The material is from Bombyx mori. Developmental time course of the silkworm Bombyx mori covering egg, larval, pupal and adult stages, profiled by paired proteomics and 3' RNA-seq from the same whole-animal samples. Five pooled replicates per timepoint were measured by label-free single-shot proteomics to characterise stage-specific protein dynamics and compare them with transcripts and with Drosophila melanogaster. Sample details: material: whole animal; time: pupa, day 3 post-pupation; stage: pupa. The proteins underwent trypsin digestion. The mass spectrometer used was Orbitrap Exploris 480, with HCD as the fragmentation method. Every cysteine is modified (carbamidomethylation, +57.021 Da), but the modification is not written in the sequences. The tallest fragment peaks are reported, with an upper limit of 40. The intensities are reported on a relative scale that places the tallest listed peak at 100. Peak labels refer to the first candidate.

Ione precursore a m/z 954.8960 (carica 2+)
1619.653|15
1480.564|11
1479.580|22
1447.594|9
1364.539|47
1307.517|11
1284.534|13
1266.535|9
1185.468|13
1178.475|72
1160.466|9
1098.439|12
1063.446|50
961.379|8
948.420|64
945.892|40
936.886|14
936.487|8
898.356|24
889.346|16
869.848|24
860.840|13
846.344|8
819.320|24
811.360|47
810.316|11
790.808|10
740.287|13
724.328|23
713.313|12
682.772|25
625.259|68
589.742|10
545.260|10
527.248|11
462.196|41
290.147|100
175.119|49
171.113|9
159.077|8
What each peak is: [(175.119, "y1"), (290.147, "y2"), (462.196, "y4"), (625.259, "y5"), (724.328, "y6"), (811.360, "y7"), (948.420, "y8"), (1063.446, "y9"), (1178.475, "y10"), (589.742, "y10^2"), (1307.517, "y11"), (1364.539, "y12"), (682.772, "y12^2"), (1479.580, "y13"), (740.287, "y13^2"), (790.808, "y14^2"), (819.320, "y15^2"), (869.848, "y16^2"), (898.356, "y17^2"), (171.113, "b2"), (545.260, "b6"), (846.344, "b9"), (961.379, "b10"), (1098.439, "b11"), (1185.468, "b12"), (1284.534, "b13"), (1447.594, "b14"), (1619.653, "b16"), (1160.466, "y10-H2O"), (860.840, "y16-H2O^2"), (889.346, "y17-H2O^2"), (527.248, "b6-H2O"), (713.313, "b8-H2O"), (1266.535, "b13-H2O"), (945.892, "prec-H2O^2"), (159.077, "int GT")]
Assignment: LGTGTDGEN[+0.9840]DHSVYGDDR - confident, 99%
Modifications: deamidation on N9
Molecular formula: C76H113N23O35
Error: +0.3 ppm
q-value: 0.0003
Organism: Bombyx mori
Measured neutral mass: 1907.777 Da